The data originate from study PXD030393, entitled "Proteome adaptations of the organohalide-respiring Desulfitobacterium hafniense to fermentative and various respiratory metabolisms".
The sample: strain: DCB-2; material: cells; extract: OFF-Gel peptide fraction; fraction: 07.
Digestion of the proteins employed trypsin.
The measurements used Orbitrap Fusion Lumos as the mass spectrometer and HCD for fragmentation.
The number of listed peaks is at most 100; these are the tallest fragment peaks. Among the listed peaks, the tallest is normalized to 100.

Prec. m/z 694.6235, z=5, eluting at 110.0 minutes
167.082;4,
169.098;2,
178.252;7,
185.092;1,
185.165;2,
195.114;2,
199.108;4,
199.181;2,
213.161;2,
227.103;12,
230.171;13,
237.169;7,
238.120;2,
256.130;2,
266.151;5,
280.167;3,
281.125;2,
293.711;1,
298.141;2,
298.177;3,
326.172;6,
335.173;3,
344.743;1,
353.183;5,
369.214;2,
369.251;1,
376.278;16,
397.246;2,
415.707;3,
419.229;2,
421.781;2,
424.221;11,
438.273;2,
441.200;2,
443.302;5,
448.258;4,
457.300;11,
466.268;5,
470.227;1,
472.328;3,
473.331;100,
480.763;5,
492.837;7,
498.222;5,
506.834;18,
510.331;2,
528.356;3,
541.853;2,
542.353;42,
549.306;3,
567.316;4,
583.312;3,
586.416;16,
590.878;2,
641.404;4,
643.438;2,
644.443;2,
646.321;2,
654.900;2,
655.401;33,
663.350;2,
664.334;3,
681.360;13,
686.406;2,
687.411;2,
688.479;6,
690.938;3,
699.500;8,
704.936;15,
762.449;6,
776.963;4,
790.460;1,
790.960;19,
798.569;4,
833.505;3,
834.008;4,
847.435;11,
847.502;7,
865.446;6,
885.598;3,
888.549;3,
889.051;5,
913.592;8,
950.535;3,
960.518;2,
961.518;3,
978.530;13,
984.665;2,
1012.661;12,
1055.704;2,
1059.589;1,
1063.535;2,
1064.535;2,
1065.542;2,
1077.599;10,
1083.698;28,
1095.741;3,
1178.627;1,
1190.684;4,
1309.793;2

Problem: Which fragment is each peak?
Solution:
mz,ion
376.278,y1 +K(+229.16)
473.331,y2 +P
237.169,y2++
586.416,y3 +I
293.711,y3++
699.500,y4 +I
798.569,y5 +V
1095.741,y8 +PSL
888.549,y15++
688.479,b2 +(+229.16)-K(+229.16)T
344.743,b2++
421.781,b4++ +PG
913.592,b5 +A
457.300,b5++
1012.661,b6 +V
506.834,b6++
1083.698,b7 +A
542.353,b7++
590.878,b8++ +P
1309.793,b9 +E
655.401,b9++
704.936,b10++ +V
762.449,b11++ +N(+0.98)
790.960,b12++ +G
847.502,b13++ +L
885.598,a5
984.665,a6
1055.704,a7
167.082,int. PS-H2O
169.098,int. AP
185.092,int. PS
185.165,int. LV-CO
195.114,int. PP
199.108,int. TP
213.161,int. LV
227.103,int. PE
238.120,int. TPG-H2O
256.130,int. TPG
266.151,int. PPA
280.167,int. PSL-H2O
298.141,int. APE
298.177,int. PSL
326.172,int. PEV
353.183,int. PPAS
369.214,int. PASI
397.246,int. PSLV
441.200,int. PEVN(+0.98)
466.268,int. PPASI
498.222,int. PEVN(+0.98)G
510.331,int. PSLVI
567.316,int. PPASIT
230.171,tag ion
889.051,y15++ isotope

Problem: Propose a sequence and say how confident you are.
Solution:
* (+229.16)-K(+229.16)TPGAVAPEVN(+0.98)GLPPASITNPSLVIIPK(+229.16) - 98%

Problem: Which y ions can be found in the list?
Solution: y1, y2, y3, y4, y5, y8 and y15.

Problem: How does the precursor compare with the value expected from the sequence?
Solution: Calc. m/z 694.6188, error +6.8 ppm.

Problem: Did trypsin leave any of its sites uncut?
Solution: Missed cleavage count: 1; located after K1.